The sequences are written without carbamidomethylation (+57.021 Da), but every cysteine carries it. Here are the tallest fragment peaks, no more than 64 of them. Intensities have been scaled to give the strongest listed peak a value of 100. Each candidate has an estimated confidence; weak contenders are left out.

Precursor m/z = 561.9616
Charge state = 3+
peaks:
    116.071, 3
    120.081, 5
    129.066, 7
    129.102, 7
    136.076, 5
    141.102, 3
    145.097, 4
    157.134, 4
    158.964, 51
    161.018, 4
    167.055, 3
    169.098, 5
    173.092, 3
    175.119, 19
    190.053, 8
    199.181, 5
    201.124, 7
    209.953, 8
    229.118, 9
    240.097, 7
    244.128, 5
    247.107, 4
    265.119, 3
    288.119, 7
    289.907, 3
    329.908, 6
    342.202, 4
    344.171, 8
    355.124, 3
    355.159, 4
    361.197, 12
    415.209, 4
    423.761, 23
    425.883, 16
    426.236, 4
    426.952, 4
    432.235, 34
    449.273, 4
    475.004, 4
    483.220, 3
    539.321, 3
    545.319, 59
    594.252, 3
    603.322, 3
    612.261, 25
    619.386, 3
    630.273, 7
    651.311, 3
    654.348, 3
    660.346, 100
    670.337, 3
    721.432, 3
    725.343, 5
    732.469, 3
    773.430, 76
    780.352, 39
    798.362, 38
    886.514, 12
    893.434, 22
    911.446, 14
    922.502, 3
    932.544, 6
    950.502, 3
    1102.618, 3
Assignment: EQDKEPAILDLAWR
How sure: firm
Close rivals: none close
PTMs: none
Formula: C75H118N20O24
Monoisotopic mass: 1682.8628 Da
Error: +0.1 ppm
Share of listed intensity explained: 69%
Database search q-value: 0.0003
Protein: Uncharacterized protein (NVIE_018560, A0A060HRG3)
Position in protein: 76-89
What each peak is:
175.12,y1
361.20,y2
432.24,y3
545.32,y4
660.35,y5
773.43,y6
886.51,y7
630.27,b5
798.36,b7
911.45,b8
344.17,y2-NH3
415.21,y3-NH3
240.10,b2-H2O
355.12,b3-H2O
483.22,b4-H2O
612.26,b5-H2O
355.16,b6-H2O²⁺
780.35,b7-H2O
893.43,b8-H2O
141.10,PA-CO internal
169.10,PA internal
201.12,LD-CO internal
229.12,LD internal
244.13,DK internal
342.20,ILD internal
426.24,KEPA internal

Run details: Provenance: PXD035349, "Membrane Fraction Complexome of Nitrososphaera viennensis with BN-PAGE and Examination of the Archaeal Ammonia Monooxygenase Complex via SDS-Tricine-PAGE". The sample material stems from Nitrososphaera viennensis EN76. The protease used was trypsin. Recorded on Q Exactive HF. The software merged each recognised isotope cluster into one peak at charge 1.